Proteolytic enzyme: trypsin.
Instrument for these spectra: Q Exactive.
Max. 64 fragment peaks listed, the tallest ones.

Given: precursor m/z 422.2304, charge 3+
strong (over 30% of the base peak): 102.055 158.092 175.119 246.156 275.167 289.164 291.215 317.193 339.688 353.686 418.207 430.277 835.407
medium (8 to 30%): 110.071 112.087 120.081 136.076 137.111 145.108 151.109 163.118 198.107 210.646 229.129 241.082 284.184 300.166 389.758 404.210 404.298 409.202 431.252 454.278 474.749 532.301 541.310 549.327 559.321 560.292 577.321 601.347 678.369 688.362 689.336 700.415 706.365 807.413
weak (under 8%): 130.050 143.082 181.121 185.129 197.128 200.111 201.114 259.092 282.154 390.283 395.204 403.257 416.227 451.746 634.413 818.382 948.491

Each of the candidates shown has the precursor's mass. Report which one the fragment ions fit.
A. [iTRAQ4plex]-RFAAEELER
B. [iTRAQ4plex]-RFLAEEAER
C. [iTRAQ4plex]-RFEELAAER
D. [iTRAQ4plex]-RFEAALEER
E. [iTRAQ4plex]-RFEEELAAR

Option E, [iTRAQ4plex]-RFEEELAAR. Count the b and y ions that match: 3 for A, 3 for B, 9 for C, 6 for D and 16 for E.

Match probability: 99%
Fragment annotation: 175.119 [y1] | 246.156 [y2] | 317.193 [y3] | 430.277 [y4] | 559.321 [y5] | 688.362 [y6] | 409.202 [y7²⁺] | 151.109 [b1²⁺] | 577.321 [b3] | 289.164 [b3²⁺] | 706.365 [b4] | 353.686 [b4²⁺] | 835.407 [b5] | 418.207 [b5²⁺] | 948.491 [b6] | 474.749 [b6²⁺] | 158.092 [y1-NH3] | 229.129 [y2-NH3] | 300.166 [y3-NH3] | 541.310 [y5-H2O] | 431.252 [b2-NH3] | 560.292 [b3-NH3] | 689.336 [b4-NH3] | 818.382 [b5-NH3] | 549.327 [a3] | 678.369 [a4] | 807.413 [a5] | 416.227 [parent-H2O³⁺] | 143.082 [internal AA] | 185.129 [internal LA] | 241.082 [internal EE-H2O] | 259.092 [internal EE] | 102.055 [E immonium] | 112.087 [R-NH3 immonium] | 120.081 [F immonium] | 145.108 [intact tag]